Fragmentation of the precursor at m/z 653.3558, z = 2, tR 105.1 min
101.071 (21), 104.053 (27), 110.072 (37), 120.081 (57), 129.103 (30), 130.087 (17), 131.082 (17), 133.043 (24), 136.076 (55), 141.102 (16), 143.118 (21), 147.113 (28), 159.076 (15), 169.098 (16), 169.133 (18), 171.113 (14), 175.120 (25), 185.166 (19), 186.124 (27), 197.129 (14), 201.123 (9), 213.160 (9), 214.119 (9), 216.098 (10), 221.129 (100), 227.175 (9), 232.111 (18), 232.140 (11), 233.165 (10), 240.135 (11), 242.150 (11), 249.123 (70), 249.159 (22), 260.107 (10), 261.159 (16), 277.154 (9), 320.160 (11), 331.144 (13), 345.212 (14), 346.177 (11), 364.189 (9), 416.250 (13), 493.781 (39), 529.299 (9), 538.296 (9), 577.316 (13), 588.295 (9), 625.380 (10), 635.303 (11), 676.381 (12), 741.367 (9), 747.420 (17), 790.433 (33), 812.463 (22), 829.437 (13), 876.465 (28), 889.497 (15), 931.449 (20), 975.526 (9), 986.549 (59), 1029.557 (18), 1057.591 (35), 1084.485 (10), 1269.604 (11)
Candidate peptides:
1) LYSILQGDAPTK: 99%
Chemical formula: C59H96N14O19 | Theoretical neutral mass: 1304.6976 Da | Source protein: U2 snRNP-associated SURP motif-containing protein (U2SURP, A0A8V0YTU7) | Position in protein: 448-459 | Order not fixed by the main ion series: L1-Y2, L5-Q6, G7-D8, P10-T11
Ions assigned:
101.071 21 Q immonium
104.053 27 n/a
110.072 37 n/a
120.081 57 n/a
129.103 30 y1-18
130.087 17 y1-17
131.082 17 n/a
133.043 24 n/a
136.076 55 Y immonium
141.102 16 n/a
143.118 21 n/a
147.113 28 y1
159.076 15 n/a
169.098 16 n/a
169.133 18 n/a
171.113 14 n/a
175.120 25 n/a
185.166 19 n/a
186.124 27 n/a
197.129 14 n/a
201.123 9 n/a
213.160 9 n/a
214.119 9 n/a
216.098 10 n/a
221.129 100 n/a
227.175 9 n/a
232.111 18 n/a
232.140 11 n/a
233.165 10 n/a
240.135 11 n/a
242.150 11 n/a
249.123 70 n/a
249.159 22 a2
260.107 10 n/a
261.159 16 n/a
277.154 9 b2
320.160 11 n/a
331.144 13 n/a
345.212 14 y3
346.177 11 b3-18
364.189 9 b3
416.250 13 y4
493.781 39 n/a
529.299 9 n/a
538.296 9 n/a
577.316 13 n/a
588.295 9 y6
625.380 10 n/a
635.303 11 n/a
676.381 12 n/a
741.367 9 n/a
747.420 17 n/a
790.433 33 n/a
812.463 22 n/a
829.437 13 y8
876.465 28 n/a
889.497 15 n/a
931.449 20 n/a
975.526 9 n/a
986.549 59 n/a
1029.557 18 y10
1057.591 35 n/a
1084.485 10 n/a
1269.604 11 n/a
Likely co-fragmented peptide: AVC(+57.02)VEAGM(+15.99)LALR, 2+, precursor 653.33. Ions: 171.113 [b2], 175.120 [y1], 331.144 [b3], 676.381 [y6], 747.420 [y7], 975.526 [y9]

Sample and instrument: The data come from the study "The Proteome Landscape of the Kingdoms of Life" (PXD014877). Protease: trypsin. Which instrument and fragmentation? Q Exactive and HCD.